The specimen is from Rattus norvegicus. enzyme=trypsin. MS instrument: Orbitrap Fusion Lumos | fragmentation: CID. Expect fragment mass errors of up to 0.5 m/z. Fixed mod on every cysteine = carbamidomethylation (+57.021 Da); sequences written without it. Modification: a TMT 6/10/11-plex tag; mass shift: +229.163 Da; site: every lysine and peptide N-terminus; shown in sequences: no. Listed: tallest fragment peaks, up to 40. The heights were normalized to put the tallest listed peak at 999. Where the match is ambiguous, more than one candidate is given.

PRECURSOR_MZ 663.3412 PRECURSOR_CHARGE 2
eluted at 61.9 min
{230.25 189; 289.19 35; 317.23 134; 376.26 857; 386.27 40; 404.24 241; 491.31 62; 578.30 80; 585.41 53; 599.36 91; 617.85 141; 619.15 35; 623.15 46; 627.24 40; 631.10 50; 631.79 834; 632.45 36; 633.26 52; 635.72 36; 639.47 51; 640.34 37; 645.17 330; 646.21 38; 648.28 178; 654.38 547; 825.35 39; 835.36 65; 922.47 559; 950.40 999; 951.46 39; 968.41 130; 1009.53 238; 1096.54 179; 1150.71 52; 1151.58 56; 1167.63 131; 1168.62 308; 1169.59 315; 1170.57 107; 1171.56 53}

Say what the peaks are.
b7 950.40
y1 or a2 376.26
y6 922.47
parent-H2O++ 654.38
b2 404.24
y7 1009.53
y4-NH3 648.28
b1 317.23
y3 578.30
b6 835.36
y2 491.31
a4 633.26
b2-H2O 386.27
b7 isotope 951.46
y5 825.35
a1 289.19

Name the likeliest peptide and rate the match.
SSPCSSDK (99%)

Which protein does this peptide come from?
Murinoglobulin-1 (Mug1, Q03626), residues 1477 to 1484; number of other genes with the same peptide: 2.

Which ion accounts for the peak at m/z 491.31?
Ion y2 is the peak at m/z 491.31: the last 2 residues (DK), charge 1+.

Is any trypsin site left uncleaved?
Zero.

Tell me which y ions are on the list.
y2, y3, y5, y6 and y7.